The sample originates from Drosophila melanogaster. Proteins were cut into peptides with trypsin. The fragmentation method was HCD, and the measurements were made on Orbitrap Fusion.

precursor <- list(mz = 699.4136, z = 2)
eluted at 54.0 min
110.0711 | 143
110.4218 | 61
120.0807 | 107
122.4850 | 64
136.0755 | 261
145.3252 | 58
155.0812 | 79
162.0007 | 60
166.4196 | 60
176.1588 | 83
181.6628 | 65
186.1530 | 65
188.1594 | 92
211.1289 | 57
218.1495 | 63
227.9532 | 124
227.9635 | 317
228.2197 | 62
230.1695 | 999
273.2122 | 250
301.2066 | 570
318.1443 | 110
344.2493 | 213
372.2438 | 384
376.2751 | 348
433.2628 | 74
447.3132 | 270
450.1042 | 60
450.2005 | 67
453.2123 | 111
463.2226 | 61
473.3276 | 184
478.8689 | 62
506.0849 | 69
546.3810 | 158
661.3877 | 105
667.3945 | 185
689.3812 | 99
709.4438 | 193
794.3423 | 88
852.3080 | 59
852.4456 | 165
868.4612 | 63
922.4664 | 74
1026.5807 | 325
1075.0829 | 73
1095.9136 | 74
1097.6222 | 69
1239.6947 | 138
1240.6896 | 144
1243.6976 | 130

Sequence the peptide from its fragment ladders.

Precursor m/z 699.4136 at 2+ works out to 1396.813 Da neutral mass.

y series, reading in from the C-terminus, initial value water plus a proton (19.018):
y1 376.2751: +357.2573 = K(+229.16)
y2 447.3132: +71.0381 = A
y3 546.3810: +99.0678 = V
y4 709.4438: +163.0628 = Y
y(n) 1026.5807: +317.1369 = a gap, perhaps M + W
y(n) 1097.6222: +71.0415 = A
End of the y ladder to MH+: 300.20 = A with the terminal +229.16

b series, read from the N-terminus, starting from a proton (1.007):
b1 301.2066: +300.1993 = A with the terminal +229.16
b2 372.2438: +71.0372 = A
b(n) 689.3812: +317.1374 = a gap, perhaps M + W
b(n) 852.4456: +163.0644 = Y
Going from the last b ion to the whole peptide (MH+ minus water): 527.36 = a gap that this step does not resolve

These singly charged ions give only part of the sequence: (tmt)-AA(317.1374 Da)YVAK(tmt).

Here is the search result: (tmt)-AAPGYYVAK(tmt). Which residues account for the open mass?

317.1374 = PGY (calculated 317.138)
Its calculated mass is 1396.812 Da, and the precursor gives 1396.813.

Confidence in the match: near certain, 99%
Fragment ions:
136.0755  imm Y
155.0812  internal-PG
230.1695  tag ion
273.2122  a1
301.2066  b1
318.1443  internal-PGY
344.2493  a2
372.2438  b2
376.2751  y1
447.3132  y2
546.3810  y3
661.3877  a5
689.3812  b5
709.4438  y4
852.4456  b6
1026.5807  y7
1097.6222  y8